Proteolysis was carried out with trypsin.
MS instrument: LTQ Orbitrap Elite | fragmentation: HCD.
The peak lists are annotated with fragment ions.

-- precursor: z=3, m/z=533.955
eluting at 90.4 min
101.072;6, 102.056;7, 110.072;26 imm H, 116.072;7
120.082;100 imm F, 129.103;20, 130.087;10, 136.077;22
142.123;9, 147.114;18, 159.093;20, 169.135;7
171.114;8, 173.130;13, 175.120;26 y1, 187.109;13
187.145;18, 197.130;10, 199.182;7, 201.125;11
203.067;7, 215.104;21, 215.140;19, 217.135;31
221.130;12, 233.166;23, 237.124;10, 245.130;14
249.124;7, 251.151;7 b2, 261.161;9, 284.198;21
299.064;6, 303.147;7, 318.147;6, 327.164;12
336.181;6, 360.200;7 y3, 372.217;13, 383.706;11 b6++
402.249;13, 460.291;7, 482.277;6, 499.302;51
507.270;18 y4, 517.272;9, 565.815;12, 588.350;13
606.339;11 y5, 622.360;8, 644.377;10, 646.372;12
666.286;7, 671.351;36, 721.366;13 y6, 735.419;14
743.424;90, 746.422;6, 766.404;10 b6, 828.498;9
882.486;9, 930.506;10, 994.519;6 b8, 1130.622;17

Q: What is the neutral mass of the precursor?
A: Applying (m/z − 1.00728) × 3 yields 1598.843 Da.

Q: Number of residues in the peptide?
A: A total of 13 residues.

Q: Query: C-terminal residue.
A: Arginine [R].

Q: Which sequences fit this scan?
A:
1. LHRPFDIDVFNAR (confidence 0.99)

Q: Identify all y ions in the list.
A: y1, y3, y4, y5 and y6.

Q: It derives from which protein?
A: Phospholipid scramblase (CAALFM_C504420WA, A0A1D8PNY1), residues 161 to 173.

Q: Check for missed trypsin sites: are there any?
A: No site was missed.

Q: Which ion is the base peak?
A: That's imm F at m/z 120.082, in other words the immonium ion of phenylalanine.